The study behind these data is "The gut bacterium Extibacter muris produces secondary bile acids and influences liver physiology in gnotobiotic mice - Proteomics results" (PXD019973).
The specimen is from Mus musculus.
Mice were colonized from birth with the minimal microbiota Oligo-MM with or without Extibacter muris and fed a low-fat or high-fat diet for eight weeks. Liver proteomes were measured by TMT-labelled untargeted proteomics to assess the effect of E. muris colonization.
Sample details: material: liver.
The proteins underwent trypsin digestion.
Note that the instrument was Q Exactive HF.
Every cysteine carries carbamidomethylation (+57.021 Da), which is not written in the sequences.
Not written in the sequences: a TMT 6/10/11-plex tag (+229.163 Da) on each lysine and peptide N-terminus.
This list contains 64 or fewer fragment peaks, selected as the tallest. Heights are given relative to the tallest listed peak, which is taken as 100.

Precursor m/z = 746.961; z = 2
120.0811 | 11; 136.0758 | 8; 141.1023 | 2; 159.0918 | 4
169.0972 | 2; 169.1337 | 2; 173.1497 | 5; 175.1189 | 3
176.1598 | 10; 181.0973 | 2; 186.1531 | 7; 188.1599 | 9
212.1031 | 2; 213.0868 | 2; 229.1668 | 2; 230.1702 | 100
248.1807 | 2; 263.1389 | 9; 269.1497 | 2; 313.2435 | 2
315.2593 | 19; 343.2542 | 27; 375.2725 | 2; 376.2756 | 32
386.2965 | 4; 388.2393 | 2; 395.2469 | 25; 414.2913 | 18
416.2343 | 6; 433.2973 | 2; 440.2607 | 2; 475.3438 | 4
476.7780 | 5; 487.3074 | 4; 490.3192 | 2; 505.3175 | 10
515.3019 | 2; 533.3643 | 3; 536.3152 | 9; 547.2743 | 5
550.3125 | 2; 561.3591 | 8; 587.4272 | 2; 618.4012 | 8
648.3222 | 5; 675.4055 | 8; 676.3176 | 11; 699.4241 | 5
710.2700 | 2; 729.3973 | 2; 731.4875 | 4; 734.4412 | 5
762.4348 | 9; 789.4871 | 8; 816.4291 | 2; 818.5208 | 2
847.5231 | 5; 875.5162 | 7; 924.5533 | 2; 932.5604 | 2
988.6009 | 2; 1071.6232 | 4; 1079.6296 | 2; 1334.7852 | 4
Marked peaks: [(230.1702, "tag ion"), (376.2756, "y(1)"), (343.2542, "b(1)"), (315.2593, "a(1)"), (414.2913, "b(2)"), (120.0811, "Imm-F"), (505.3175, "y(2)"), (762.4348, "b(5)"), (675.4055, "b(4)"), (618.4012, "y(3)"), (561.3591, "b(3)"), (875.5162, "b(6)"), (847.5231, "a(6)"), (734.4412, "a(5)"), (731.4875, "y(4)"), (487.3074, "y(2)-H2O"), (386.2965, "a(2)"), (533.3643, "a(3)"), (1079.6296, "y(7)"), (932.5604, "y(6)"), (818.5208, "y(5)"), (988.6009, "b(7)")]
Leading candidate: LAFNSLLEK - high, 99%
Formula: C64[13C]8H119N13[15N]2O18
Calculated monoisotopic mass: 1491.9067 Da
Explained intensity: 60%
Bond coverage: 8 of 8
From protein: Pre-mRNA-processing factor 40 homolog A (Prpf40a, Q9R1C7)
Protein positions: 715-723
Observed mass: 1491.907 Da
Order not shown by the fragments: none